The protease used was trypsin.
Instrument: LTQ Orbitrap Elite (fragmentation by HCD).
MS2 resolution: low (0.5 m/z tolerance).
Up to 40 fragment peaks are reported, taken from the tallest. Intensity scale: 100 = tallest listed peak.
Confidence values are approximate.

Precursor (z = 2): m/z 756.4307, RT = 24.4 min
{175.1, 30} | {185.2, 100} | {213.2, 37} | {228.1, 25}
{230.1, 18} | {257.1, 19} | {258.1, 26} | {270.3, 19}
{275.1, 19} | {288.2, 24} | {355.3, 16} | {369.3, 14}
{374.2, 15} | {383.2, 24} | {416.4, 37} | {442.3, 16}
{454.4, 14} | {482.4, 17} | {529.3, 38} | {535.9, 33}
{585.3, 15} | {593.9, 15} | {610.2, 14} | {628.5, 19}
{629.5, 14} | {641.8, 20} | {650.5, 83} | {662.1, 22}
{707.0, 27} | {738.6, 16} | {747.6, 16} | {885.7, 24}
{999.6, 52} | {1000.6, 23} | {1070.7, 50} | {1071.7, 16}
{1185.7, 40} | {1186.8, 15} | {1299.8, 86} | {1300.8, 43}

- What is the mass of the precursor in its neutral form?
  1510.847 Da, from (m/z − 1.00728) × 2.

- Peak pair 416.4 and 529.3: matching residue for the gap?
  gap=112.9; residue=leucine or isoleucine (L/I); residue mass=113.1

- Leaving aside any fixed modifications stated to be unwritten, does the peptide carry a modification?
  No.

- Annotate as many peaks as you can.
  - 175.1: y1
- 288.2: y2
- 416.4: y3
- 529.3: y4
- 628.5: y5
- 885.7: y7
- 999.6: y8
- 1070.7: y9
- 535.9: y9^2+
- 1185.7: y10
- 1299.8: y11
- 650.5: y11^2+
- 707.0: y12^2+
- 213.2: b2
- 442.3: b4
- 270.3: y2-18
- 610.2: b6-17
- 185.2: a2
- 747.6: precursor-18^2+
- 1000.6: y8 isotope
- 1071.7: y9 isotope
- 1186.8: y10 isotope
- 1300.8: y11 isotope

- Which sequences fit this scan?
  VINDANQEVIKIR
Reliability: 99%

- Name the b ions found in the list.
  b2 and b4.

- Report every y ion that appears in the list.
  y1, y2, y3, y4, y5, y7, y8, y9, y10, y11 and y12.

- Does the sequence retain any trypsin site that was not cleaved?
  1, C-terminal to K11.